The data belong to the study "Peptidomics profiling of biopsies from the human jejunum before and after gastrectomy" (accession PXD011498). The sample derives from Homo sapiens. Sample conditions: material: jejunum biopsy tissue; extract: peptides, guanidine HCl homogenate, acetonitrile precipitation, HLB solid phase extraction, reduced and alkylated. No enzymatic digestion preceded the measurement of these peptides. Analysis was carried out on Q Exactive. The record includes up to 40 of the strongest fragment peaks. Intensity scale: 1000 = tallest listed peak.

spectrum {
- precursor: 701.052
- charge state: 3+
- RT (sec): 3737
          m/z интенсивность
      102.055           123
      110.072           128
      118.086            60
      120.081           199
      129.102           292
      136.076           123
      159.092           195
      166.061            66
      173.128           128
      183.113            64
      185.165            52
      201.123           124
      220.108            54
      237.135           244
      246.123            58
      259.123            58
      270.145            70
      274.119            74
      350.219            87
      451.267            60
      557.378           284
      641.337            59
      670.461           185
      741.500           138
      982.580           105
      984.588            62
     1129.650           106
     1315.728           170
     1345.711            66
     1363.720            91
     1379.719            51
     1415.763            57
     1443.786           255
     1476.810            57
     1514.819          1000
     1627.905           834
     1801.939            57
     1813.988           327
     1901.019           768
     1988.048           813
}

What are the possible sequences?
ISSWLAQWFPRTPARSVV (prob. 0.99)

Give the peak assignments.
y1 118.086
y9 982.580
y10 1129.650
y11 1315.728
y12 1443.786
y13 1514.819
y14 1627.905
y15 1813.988
y16 1901.019
y17 1988.048
b2 201.123
b2-H2O 183.113
b3-H2O 270.145
a2 173.128
internal-SW-CO 246.123
internal-SW 274.119
immonium F 120.081
immonium W 159.092

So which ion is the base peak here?
m/z 1514.819 = y13; the last 13 residues (AQWFPRTPARSVV), charge 1+.

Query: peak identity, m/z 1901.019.
At m/z 1901.019 the ion is y16, which denotes the last 16 residues (SWLAQWFPRTPARSVV), charge 1+.